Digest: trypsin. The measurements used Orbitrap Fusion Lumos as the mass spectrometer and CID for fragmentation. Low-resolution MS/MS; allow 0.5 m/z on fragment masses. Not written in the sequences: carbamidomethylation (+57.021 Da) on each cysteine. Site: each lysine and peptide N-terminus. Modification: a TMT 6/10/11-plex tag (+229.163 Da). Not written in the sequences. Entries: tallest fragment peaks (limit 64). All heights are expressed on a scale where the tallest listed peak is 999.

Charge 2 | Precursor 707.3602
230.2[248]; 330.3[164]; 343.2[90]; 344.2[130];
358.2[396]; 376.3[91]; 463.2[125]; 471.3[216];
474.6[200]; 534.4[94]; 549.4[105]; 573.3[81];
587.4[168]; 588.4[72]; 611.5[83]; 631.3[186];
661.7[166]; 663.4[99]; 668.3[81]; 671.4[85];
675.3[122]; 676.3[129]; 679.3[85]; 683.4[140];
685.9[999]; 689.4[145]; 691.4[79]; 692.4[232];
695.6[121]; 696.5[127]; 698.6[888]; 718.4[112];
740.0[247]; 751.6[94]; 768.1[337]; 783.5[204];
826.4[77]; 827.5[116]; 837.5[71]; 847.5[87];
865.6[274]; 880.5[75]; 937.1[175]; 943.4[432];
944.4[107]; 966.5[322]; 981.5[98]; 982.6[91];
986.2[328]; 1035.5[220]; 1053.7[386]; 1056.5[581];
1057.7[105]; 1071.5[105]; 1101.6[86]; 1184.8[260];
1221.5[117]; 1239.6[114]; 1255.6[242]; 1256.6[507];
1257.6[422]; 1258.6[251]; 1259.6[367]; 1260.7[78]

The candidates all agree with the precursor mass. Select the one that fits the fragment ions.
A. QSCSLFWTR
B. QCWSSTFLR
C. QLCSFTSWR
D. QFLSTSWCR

C, QLCSFTSWR. Count of matched b and y ions: 4 for A, 3 for B, 13 for C and 3 for D.

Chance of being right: 99%
Peak labels: {"549.4": "y4+", "783.5": "y6+", "943.4": "y7+", "1056.5": "y8+", "358.2": "b1+", "471.3": "b2+", "631.3": "b3+", "718.4": "b4+", "966.5": "b6+", "1053.7": "b7+", "1239.6": "b8+", "343.2": "y2-H2O+", "344.2": "y2-NH3+", "847.5": "b5-H2O+", "1035.5": "b7-H2O+", "330.3": "a1+", "837.5": "a5+", "698.6": "prec-H2O++", "944.4": "y7+ 13C", "1057.7": "y8+ 13C"}